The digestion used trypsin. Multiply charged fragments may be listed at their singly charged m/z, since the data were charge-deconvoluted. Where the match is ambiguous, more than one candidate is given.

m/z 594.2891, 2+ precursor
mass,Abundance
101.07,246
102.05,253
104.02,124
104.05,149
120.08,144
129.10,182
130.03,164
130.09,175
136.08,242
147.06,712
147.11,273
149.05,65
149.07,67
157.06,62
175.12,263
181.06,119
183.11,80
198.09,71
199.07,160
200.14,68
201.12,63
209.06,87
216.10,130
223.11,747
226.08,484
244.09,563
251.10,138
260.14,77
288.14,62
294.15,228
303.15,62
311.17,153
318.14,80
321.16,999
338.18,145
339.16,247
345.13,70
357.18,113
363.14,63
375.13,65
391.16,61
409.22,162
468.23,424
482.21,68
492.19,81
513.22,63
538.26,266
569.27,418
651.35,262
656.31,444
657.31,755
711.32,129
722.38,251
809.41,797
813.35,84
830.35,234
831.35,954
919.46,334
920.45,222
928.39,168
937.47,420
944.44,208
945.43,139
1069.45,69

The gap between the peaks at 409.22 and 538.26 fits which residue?
Gap 129.04: glutamate (E), residue mass 129.04.

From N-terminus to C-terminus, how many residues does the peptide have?
Residue count: 10.

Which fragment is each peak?
175.12	y1
409.22	y3
538.26	y4
651.35	y5
722.38	y6
809.41	y7
937.47	y8
251.10	b2
919.46	y8-H2O
920.45	y8-NH3
223.11	a2
101.07	imm. Q
102.05	imm. E
136.08	imm. Y

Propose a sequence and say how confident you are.
SYQSAIEYAR
Posterior probability: 0.99